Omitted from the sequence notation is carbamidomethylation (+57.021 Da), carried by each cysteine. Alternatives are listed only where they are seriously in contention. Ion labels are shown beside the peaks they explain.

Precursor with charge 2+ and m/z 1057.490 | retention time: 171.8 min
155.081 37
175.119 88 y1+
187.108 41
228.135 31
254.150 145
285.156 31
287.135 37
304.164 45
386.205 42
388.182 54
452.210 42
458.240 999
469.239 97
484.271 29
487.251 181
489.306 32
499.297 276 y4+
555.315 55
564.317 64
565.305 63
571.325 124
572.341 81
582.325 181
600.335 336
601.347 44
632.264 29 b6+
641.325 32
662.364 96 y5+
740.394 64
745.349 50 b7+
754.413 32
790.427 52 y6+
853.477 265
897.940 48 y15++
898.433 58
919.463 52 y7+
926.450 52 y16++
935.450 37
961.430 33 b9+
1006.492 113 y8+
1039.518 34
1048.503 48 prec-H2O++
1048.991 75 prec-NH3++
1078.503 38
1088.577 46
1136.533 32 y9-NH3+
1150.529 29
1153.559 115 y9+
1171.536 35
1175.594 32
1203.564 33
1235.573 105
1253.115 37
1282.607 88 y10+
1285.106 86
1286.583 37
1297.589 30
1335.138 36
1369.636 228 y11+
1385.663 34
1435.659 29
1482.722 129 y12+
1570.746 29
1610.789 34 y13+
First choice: FN[Deamidated]GPSQLSEFSEQYPNLR
Confidence: 0.95
Modifications: deamidation on N2
Molecular formula: C94H136N24O32
Theoretical neutral mass: 2112.9752 Da
Share of listed intensity explained: 29%
Measured neutral mass: 2112.965 Da
Order taken from the database: F1-N2, P4-S5, P15-L17

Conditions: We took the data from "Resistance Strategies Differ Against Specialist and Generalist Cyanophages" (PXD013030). Proteins were digested with trypsin. Instrument: Q Exactive, HCD.